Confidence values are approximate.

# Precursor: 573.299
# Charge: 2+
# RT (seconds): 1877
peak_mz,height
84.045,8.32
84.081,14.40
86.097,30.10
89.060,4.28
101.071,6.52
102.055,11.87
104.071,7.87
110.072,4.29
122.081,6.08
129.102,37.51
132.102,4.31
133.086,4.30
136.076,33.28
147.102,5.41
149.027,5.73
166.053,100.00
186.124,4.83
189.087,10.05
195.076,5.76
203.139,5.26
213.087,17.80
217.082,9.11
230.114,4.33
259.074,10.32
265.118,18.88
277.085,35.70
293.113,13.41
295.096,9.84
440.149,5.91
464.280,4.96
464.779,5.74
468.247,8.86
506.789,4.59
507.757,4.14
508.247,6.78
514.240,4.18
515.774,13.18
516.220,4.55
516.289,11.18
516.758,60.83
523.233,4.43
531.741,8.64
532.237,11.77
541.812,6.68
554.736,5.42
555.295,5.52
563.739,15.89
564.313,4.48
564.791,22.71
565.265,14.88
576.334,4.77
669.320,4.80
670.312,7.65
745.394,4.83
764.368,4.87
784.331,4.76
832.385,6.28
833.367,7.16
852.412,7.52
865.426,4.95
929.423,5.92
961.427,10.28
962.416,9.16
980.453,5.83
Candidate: REIEENSRL
Certainty: 35%
Not ruled out: none in contention
Peak identities: y1 = 132.102, b8++ = 507.757, parent-NH3++ = 564.791, imm E-H2O = 84.045, imm L/I = 86.097, imm E = 102.055

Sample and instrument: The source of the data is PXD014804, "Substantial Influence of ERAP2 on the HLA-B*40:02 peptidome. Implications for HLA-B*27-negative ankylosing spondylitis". The biological source of the sample is Homo sapiens. Peptides analyzed as is, no protease digest. Run on Q Exactive, fragmented with HCD.